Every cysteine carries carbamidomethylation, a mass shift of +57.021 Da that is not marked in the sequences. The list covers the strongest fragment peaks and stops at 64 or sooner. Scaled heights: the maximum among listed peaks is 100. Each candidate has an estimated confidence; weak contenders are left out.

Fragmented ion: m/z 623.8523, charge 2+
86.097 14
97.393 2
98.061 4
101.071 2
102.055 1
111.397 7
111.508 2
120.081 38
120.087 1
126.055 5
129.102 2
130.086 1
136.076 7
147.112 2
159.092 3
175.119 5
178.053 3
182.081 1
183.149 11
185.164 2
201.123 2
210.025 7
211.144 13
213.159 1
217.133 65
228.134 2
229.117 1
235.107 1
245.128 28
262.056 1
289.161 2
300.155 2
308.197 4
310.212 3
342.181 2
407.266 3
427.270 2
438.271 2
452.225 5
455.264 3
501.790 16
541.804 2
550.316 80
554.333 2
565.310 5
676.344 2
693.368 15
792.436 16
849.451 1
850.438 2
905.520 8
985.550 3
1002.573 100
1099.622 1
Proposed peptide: FPPLVQLYNR
Posterior probability: 0.99
PTMs: none
Theoretical neutral mass: 1245.6870 Da
Matched intensity: 90%
Backbone bonds with an ion: 9 of 9
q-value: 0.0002
Protein's organism: Porites lobata
Neutral mass: 1245.690 Da
Order taken from the database: none
Identified fragments:
86.097 → imm(L/I)
101.071 → imm(Q)
120.081 → imm(F)
136.076 → imm(Y)
175.119 → y1
183.149 → int PL-CO
185.164 → int LV-CO
211.144 → int PL
213.159 → int LV
217.133 → a2
228.134 → int VQ
245.128 → b2
289.161 → y2
308.197 → int PPL
310.212 → int PLV
342.181 → b3
407.266 → int PPLV
427.270 → a4
438.271 → int PLVQ
452.225 → y3
455.264 → b4
501.790 → y8^2+
541.804 → y9-NH3^2+
550.316 → y9^2+
554.333 → b5
565.310 → y4
676.344 → y5-NH3
693.368 → y5
792.436 → y6
905.520 → y7
985.550 → y8-NH3
1002.573 → y8
1099.622 → y9

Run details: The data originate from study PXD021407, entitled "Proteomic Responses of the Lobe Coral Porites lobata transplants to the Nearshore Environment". The sample was prepared from Porites lobata. Sample conditions: material: coral fragment; extract: host S9 post-mitochondrial protein fraction, tryptic digest. Protease used: trypsin. Instrument: Q Exactive (fragmentation by HCD).